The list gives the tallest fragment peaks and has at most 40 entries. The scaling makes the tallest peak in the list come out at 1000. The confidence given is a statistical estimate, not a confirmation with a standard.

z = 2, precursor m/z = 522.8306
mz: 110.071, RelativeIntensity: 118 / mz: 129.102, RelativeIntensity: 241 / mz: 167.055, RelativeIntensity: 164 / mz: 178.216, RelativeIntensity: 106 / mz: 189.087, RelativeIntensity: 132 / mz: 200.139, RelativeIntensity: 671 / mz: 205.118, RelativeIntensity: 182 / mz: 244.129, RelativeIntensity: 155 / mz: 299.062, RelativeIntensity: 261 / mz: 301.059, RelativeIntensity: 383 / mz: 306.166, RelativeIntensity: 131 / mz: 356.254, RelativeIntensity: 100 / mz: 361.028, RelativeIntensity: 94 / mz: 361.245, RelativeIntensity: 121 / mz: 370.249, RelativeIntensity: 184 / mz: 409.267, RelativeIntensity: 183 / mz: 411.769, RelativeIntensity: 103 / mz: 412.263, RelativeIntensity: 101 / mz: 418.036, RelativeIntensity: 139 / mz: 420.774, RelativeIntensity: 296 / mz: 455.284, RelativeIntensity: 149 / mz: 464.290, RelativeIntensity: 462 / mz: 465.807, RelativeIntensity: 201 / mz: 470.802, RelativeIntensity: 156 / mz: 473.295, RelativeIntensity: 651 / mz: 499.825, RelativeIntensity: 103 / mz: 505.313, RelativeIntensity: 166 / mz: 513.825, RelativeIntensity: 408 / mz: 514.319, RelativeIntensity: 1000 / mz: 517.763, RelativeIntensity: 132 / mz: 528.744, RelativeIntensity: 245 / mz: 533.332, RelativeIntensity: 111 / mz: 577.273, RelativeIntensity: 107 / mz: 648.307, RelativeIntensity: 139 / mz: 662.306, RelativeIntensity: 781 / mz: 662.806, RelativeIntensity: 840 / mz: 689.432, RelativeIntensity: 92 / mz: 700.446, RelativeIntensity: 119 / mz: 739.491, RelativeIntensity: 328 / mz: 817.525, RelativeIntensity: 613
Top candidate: NIKRKVTSV [99%]
Mods: none; Molecular formula: C45H85N15O13; Calculated monoisotopic mass: 1043.6451 Da; Explained intensity: 51%; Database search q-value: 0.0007; From protein: Heat shock factor protein 1 (HSF1, Q00613); Neutral mass: 1043.647 Da; Stretches of unproven order: K5-V6
Annotation: {"189.087": "internal-TS", "200.139": "a2", "205.118": "y2", "306.166": "y3", "361.245": "b6-H2O^2+", "370.249": "b6^2+", "409.267": "y7^2+", "411.769": "b7-H2O^2+", "412.263": "b7-NH3^2+", "420.774": "b7^2+", "455.284": "b8-H2O^2+", "464.290": "b8^2+", "465.807": "y8^2+", "513.825": "parent-H2O^2+", "514.319": "parent-NH3^2+", "533.332": "y5", "689.432": "y6", "739.491": "b6", "817.525": "y7"}

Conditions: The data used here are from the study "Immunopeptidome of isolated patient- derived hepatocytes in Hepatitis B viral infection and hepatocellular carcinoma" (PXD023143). The sample was sourced from Homo sapiens. Conditions of this sample: extract: HLA-I bound peptides (immunoprecipitation). The peptides were not produced by a protease digestion step. MS instrument: Orbitrap Fusion Lumos | fragmentation: HCD.